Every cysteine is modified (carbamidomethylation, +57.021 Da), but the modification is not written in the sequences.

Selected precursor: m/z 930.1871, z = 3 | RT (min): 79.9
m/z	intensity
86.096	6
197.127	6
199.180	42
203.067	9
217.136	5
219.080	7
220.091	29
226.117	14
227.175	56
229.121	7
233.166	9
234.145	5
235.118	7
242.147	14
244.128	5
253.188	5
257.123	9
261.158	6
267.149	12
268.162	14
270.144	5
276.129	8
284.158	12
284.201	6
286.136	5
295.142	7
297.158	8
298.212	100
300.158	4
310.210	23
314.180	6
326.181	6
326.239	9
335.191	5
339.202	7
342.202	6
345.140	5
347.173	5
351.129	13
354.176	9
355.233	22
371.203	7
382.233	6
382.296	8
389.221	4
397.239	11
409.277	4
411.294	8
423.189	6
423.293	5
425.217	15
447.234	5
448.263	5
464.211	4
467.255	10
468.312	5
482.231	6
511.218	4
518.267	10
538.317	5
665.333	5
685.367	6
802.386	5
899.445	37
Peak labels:
  447.234 y4
  518.267 y5
  665.333 y6
  802.386 y7
  899.445 y8
  227.175 b2
  298.212 b3
  411.294 b4
  468.312 b5
  199.180 a2
  226.117 internal-GPA
  242.147 internal-ALG
  257.123 internal-GAQ
  284.158 internal-SPV
  310.210 internal-PVI
  339.202 internal-ALGP
  342.202 internal-IVE
  347.173 internal-AQF
  355.233 internal-IALG
  409.277 internal-PVIV
  538.317 internal-PVIVE
  86.096 Imm-L/I
Interpretation: IIALGPAGAQFLSPVIVEIPHFASQGR (90%)
PTMs: none
Calculated mass: 2787.5436 Da
Mass error: -1.5 ppm
Share of listed intensity explained: 56%
Protein match: Ankyrin 1 (ANK1, A0ABI8A0S6)
Organism: Felis catus

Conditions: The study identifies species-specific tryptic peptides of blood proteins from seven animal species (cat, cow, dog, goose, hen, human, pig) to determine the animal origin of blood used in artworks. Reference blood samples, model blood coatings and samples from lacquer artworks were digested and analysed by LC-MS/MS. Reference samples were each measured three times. Sample details: extract: tryptic peptide digest. Proteins were subjected to digestion with trypsin. Acquisition instrument: timsTOF HT.